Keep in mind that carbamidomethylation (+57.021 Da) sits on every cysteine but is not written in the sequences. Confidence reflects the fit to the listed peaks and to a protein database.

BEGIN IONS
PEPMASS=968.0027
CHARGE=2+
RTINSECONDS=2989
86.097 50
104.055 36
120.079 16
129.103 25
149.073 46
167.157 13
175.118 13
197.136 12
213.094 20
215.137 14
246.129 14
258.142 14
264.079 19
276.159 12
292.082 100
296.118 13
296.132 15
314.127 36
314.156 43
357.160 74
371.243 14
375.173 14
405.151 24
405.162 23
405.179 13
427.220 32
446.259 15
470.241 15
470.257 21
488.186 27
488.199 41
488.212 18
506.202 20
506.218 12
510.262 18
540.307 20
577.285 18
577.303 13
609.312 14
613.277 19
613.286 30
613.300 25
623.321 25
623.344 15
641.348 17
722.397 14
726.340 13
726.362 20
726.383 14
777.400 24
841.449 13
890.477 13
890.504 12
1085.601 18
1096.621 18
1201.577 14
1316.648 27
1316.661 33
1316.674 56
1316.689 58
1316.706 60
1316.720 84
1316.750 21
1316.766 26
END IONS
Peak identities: 86.097 [imm. L/I], 104.055 [imm. M], 129.103 [y1-H2O], 258.142 [y2-H2O], 264.079 [a2], 276.159 [y2], 292.082 [b2], 357.160 [internal CLT-H2O], 375.173 [internal CLT], 405.162 [b3], 427.220 [internal TLPD], 446.259 [y4], 488.199 [b4-H2O], 506.218 [b4], 540.307 [internal PDTLI], 577.303 [y5], 890.504 [y8], 1316.720 [y12]
Peptide matches:
* MCLTLPDTLITVMGIEK, almost certain
Modified residues: only the fixed ones | Monoisotopic mass: 1933.9927 Da | Precursor mass error: -0.9 ppm | Share of listed intensity explained: 37% | Bonds covered: 8 of 16 | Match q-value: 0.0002 | Observed mass: 1933.991 Da | Residues whose order the peaks leave open: M1-C2, P6-L9, I10-V12, G14-I15, E16-K17

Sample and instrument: In terms of species, the sample is from Streptomyces globisporus. Conditions of this sample: material: mycelium; setting: rhizosphere isolate of wild medicinal plants; medium: ISP-4 broth; time: 3 days growth; extract: intracellular proteins, tryptic digest. Enzyme: trypsin. Acquisition instrument: TripleTOF 5600.